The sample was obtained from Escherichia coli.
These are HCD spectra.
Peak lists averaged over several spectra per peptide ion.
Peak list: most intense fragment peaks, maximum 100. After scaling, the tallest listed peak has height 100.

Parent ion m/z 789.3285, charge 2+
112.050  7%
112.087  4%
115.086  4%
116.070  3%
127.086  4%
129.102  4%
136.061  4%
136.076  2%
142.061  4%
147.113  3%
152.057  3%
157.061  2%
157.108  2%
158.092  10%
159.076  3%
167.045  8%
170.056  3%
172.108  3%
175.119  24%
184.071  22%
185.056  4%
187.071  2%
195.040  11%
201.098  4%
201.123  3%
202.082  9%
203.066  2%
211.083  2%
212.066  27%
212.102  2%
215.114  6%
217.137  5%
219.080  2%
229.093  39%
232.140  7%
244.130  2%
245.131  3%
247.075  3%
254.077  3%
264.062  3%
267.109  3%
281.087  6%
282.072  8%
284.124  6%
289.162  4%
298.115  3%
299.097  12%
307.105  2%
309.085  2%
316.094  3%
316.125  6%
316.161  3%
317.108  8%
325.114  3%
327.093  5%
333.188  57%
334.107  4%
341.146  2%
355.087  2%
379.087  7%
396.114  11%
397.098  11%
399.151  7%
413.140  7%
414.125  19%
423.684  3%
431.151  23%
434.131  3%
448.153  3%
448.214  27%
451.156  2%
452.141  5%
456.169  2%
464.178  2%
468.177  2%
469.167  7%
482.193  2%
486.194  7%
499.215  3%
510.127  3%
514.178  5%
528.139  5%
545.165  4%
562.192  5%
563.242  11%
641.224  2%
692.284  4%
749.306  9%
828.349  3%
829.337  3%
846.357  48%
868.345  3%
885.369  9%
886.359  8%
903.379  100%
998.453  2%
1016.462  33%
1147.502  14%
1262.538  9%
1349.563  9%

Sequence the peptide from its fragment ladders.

Precursor m/z 789.3285, charge 2+, neutral mass 1576.642 Da.

y ions: C-terminus first, starting mass water plus a proton (19.018):
y1 175.119: +156.101 = R
y2 232.140: +57.021 = G
y3 333.188: +101.048 = T
y4 448.214: +115.026 = D
y5 563.242: +115.028 = D
y6 692.284: +129.042 = E
y7 749.306: +57.022 = G
y8 846.357: +97.051 = P
y9 903.379: +57.022 = G
y10 1016.462: +113.083 = L/I
y11 1147.502: +131.040 = M
y12 1262.538: +115.036 = D
y13 1349.563: +87.025 = S
From the final y ion to the whole peptide (MH+): 228.09 = a gap that could be M + P, or N + N

b series, read from the N-terminus, starting from a proton (1.007):
b2 229.093: +228.086 = a gap that could be M + P, or N + N
b3 316.125: +87.032 = S
b4 431.151: +115.026 = D
b5 562.192: +131.041 = M

What the steps support is [228.086 Da]SDMLGPGEDDTGR; they leave the rest open. L stands for leucine or isoleucine, which have the same mass.

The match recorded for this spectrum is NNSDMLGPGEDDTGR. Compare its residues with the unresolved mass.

228.086 Da is NN, whose residues add up to 228.086.
The peptide's calculated mass is 1576.642 Da.

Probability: 99%
Ion assignments: 112.087 [immonium R-NH3], 157.108 [y1-H2O], 158.092 [y1-NH3], 159.076 [TG internal], 175.119 [y1], 184.071 [NS-H2O internal], 185.056 [SD-H2O internal], 187.071 [GE internal], 201.098 [a2], 202.082 [NS internal], 203.066 [SD internal], 211.083 [b2-H2O], 212.066 [b2-NH3], 212.102 [GPG internal], 215.114 [y2-NH3], 217.137 [ML-CO internal], 219.080 [DM-CO internal], 229.093 [b2], 232.140 [y2], 245.131 [ML internal], 247.075 [DM internal], 284.124 [PGE internal], 298.115 [b3-H2O], 299.097 [b3-NH3], 316.094 [SDM-H2O internal], 316.125 [b3], 316.161 [y3-NH3], 317.108 [NSD internal], 333.188 [y3], 334.107 [SDM internal], 341.146 [GPGE internal], 399.151 [PGED internal], 413.140 [b4-H2O], 414.125 [b4-NH3], 423.684 [y8++], 431.151 [b4], 448.153 [NSDM internal], 448.214 [y4], 514.178 [PGEDD internal], 545.165 [b5-NH3], 562.192 [b5], 563.242 [y5], 692.284 [y6], 749.306 [y7], 828.349 [y8-H2O], 846.357 [y8], 885.369 [y9-H2O], 886.359 [y9-H2O M+1], 903.379 [y9], 998.453 [y10-H2O], 1016.462 [y10], 1147.502 [y11], 1262.538 [y12], 1349.563 [y13]